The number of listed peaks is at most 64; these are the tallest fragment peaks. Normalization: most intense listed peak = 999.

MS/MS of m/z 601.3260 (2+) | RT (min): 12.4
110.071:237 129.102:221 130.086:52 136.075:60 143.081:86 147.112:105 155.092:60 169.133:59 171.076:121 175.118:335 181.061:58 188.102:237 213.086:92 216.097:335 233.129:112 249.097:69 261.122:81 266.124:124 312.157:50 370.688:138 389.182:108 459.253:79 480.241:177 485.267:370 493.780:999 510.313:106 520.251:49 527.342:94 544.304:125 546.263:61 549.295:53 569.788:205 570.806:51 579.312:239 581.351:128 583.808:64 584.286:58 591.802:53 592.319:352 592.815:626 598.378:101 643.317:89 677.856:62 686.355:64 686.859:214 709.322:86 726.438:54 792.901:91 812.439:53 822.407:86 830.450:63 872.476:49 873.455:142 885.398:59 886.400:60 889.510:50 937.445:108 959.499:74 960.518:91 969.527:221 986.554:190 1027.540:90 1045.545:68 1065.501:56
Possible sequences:
- NTPYQAPVRR [99%]
Chemical formula: C52H84N18O15
Explained intensity: 54%
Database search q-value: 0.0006
Organism: Homo sapiens
Fragment ions: 136.075 imm. Y, 175.118 y1, 188.102 a2, 216.097 b2, 233.129 PY-CO internal, 261.122 PY internal, 389.182 PYQ internal, 485.267 y8-NH3++, 493.780 y8++, 510.313 y4-NH3, 527.342 y4, 544.304 y9++, 581.351 y5-NH3, 592.319 parent-H2O++, 592.815 parent-NH3++, 598.378 y5, 726.438 y6, 872.476 y7-NH3, 889.510 y7, 969.527 y8-NH3, 986.554 y8, 1027.540 b9

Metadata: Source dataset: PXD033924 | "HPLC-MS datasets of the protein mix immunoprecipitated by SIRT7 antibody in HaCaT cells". The sample under study is from Homo sapiens. Experimental condition: strain: HaCaT; material: keratinocyte cell lysate; medium: DMEM with 10% fetal bovine serum. Protease for the digest: trypsin. Which instrument and fragmentation? Orbitrap Fusion and HCD.